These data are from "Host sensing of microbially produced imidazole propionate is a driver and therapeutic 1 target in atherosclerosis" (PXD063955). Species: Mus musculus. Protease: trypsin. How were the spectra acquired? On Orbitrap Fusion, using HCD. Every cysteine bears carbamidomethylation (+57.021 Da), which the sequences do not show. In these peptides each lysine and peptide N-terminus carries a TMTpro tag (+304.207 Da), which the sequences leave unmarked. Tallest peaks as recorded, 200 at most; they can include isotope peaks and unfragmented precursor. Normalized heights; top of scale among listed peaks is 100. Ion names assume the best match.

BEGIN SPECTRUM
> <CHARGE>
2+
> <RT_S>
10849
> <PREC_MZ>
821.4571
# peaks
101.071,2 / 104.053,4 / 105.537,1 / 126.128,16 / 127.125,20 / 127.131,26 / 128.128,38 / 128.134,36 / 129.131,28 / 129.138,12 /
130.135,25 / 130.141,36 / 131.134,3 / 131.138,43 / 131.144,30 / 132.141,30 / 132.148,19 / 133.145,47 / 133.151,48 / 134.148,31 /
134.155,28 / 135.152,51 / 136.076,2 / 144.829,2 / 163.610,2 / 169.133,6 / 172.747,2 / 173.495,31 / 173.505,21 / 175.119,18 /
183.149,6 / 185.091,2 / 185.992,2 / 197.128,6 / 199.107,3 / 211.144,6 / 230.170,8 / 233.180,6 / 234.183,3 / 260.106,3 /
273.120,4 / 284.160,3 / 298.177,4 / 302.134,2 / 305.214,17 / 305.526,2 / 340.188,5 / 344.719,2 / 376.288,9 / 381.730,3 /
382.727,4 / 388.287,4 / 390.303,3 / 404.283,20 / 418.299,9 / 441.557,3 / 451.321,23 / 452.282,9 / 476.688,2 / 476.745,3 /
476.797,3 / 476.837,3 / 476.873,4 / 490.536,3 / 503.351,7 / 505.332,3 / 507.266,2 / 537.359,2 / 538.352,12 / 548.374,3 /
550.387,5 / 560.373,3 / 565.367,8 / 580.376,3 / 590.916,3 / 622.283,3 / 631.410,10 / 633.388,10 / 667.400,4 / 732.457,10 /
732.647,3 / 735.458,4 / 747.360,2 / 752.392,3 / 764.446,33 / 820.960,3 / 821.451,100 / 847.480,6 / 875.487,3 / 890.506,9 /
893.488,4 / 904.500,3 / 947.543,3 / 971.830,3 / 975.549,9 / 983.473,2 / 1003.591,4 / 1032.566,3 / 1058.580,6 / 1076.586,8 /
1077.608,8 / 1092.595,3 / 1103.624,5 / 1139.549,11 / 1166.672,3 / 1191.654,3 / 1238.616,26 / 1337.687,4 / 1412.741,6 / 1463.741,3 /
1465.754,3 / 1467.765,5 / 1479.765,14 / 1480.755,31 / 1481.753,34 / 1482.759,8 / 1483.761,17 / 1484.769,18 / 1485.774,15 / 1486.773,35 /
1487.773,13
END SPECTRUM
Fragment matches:
- Imm-Q, 101.071
- Imm-M, 104.053
- reporter, 126.128
- reporter, 127.125
- reporter, 127.131
- reporter, 128.128
- reporter, 128.134
- reporter, 129.131
- reporter, 129.138
- reporter, 130.135
- reporter, 130.141
- reporter, 131.134
- reporter, 131.138
- reporter, 131.144
- reporter, 132.141
- reporter, 132.148
- reporter, 133.145
- reporter, 133.151
- reporter, 134.148
- reporter, 134.155
- reporter, 135.152
- Imm-Y, 136.076
- y1, 175.119
- int GAM, 260.106
- y2-NH3, 273.120
- int SVD, 302.134
- tag ion, 305.214
- a1, 376.288
- b1, 404.283
- b2, 503.351
- b3, 560.373
- y5-NH3, 622.283
- b4, 631.410
- y6, 752.392
- p²⁺, 821.451
- b6, 890.506
- b7, 1003.591
- y10, 1139.549
- y11, 1238.616
Peptide: VVGAMQLYSVDR - very likely
Mods: only the fixed ones; Formula: C66[13C]7H121N17[15N]2O21S; Monoisotopic mass: 1640.8881 Da; Precursor mass error: +7.0 ppm; Share of listed intensity explained: 58%; Bonds covered: 7 of 11; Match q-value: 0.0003